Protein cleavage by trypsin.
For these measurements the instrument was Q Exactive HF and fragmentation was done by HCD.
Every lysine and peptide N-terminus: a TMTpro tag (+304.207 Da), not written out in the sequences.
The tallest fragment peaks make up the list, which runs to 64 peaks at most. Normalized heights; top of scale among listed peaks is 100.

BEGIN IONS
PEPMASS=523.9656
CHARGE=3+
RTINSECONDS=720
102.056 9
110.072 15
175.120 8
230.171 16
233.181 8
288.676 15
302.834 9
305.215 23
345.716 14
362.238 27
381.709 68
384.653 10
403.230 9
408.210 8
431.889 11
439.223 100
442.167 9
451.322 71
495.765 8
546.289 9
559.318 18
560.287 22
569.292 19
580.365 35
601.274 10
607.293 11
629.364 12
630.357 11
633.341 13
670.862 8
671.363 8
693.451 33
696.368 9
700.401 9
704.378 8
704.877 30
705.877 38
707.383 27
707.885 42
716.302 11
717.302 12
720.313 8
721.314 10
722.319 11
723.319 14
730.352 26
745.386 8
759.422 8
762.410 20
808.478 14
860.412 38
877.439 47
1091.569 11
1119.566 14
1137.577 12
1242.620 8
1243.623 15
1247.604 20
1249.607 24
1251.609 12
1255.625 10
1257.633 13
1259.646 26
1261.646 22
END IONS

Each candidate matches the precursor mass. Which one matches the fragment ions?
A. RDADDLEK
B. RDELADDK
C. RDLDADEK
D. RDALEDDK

Candidate A: RDADDLEK. b and y ion matches: 12 for A, 4 for B, 6 for C and 4 for D.

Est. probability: 0.99
Matched peaks: 451.322 [y1], 580.365 [y2], 693.451 [y3], 808.478 [y4], 288.676 [b2++], 762.410 [b4], 381.709 [b4++], 877.439 [b5], 439.223 [b5++], 495.765 [b6++], 1119.566 [b7], 560.287 [b7++], 1091.569 [y7-H2O], 559.318 [b2-NH3], 630.357 [b3-NH3], 745.386 [b4-NH3], 860.412 [b5-NH3], 102.056 [imm(E)], 305.215 [cleaved tag]